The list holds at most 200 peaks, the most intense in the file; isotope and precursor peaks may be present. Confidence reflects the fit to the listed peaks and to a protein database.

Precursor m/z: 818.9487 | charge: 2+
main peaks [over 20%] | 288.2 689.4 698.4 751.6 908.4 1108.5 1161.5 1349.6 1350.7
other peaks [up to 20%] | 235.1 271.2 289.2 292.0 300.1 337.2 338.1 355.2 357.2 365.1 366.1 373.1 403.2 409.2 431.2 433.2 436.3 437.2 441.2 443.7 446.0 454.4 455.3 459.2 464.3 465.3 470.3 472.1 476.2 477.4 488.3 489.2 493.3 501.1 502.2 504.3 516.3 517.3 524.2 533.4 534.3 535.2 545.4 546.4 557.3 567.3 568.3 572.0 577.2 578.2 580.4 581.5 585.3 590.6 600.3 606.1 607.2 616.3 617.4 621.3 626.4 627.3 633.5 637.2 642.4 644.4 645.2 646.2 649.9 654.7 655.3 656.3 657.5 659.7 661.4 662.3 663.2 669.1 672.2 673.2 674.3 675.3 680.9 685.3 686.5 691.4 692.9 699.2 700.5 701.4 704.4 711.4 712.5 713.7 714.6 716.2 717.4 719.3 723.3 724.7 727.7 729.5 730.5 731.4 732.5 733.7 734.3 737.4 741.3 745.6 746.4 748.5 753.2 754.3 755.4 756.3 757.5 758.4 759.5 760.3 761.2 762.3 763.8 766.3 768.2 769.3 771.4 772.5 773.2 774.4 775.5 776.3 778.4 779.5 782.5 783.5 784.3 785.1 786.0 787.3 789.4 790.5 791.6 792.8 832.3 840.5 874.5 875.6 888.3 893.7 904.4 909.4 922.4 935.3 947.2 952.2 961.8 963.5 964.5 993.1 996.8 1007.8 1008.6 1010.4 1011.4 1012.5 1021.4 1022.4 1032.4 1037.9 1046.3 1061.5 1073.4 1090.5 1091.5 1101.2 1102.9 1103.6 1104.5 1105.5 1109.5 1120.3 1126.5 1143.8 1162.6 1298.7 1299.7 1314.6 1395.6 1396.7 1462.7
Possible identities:
#1 LQPHGPVPHGTLDIR - high
Bond coverage: 9 of 14
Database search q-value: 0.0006
Source protein: Aminoglycoside phosphotransferase domain-containing protein (TCDM_08893, V5BFW1)
Protein positions: 473-487
Protein's organism: Trypanosoma cruzi
Measured neutral mass: 1635.883 Da
Peak annotations: y13 2+ = 698.4, y13-H2O 2+ = 689.4, y11 = 1161.5, y8 = 908.4, b13 = 1349.6, y2 = 288.2, b13 M+1 = 1350.7, y10 = 1104.5, y11 M+1 = 1162.6, y8 M+1 = 909.4, y10 M+1 = 1105.5, y11 2+ = 581.5, y6 = 674.3, b7 = 729.5, b7-NH3 = 712.5, y13 = 1395.6, b7 M+1 = 730.5, y12 = 1298.7, b9 = 963.5, b4 = 476.2, y5 = 617.4, y3 = 403.2, b7-H2O = 711.4, y12 M+1 = 1299.7, y6 M+1 = 675.3, b9 M+1 = 964.5, b4 M+1 = 477.4

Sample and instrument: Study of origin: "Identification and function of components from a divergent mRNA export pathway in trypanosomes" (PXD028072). Source organism: Trypanosoma cruzi Dm28c. Sample conditions: strain: Dm28c; treatment: pull-down bait TcSub2. The sample was digested using trypsin. The mass spectrometer used for acquisition was LTQ Orbitrap XL ETD. The fragment scans are low resolution (about ±0.5 m/z).